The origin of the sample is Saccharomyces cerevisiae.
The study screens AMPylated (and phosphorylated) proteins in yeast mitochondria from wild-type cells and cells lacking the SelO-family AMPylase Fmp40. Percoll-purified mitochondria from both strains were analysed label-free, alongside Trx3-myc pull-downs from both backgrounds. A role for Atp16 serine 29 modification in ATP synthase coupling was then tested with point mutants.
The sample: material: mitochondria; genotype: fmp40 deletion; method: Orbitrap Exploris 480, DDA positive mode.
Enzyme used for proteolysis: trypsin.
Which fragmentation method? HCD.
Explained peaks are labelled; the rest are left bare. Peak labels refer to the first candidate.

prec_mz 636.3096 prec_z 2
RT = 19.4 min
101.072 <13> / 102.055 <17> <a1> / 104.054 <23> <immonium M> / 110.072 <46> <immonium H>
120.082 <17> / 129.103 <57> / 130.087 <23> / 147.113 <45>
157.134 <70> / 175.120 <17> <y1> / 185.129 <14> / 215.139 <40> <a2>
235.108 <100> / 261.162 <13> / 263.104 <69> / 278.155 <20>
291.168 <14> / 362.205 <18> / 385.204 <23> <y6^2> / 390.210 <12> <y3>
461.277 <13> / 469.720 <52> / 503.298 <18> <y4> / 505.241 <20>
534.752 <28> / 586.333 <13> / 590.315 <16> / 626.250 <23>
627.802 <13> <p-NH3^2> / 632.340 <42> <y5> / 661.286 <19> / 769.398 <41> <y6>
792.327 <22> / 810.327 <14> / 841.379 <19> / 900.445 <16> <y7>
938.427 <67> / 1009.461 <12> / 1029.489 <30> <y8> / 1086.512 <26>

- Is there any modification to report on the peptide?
  No, none.

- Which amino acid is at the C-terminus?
  R = arginine.

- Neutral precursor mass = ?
  1270.605 Da, obtained as 2 × (m/z − 1.00728).

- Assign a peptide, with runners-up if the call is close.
  EIEMHEINTR
Chance of being right: 0.99

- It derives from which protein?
  Pentamidine resistance factor, mitochondrial (PNT1, P38969), residues 151 to 160.

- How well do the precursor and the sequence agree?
  That is an error of +5.5 ppm, since the calculated m/z is 636.3061.

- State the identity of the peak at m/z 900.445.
  m/z 900.445 corresponds to y7, i.e. the last 7 residues (MHEINTR), charge 1+.

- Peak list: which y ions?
  y1, y3, y4, y5, y6, y7 and y8.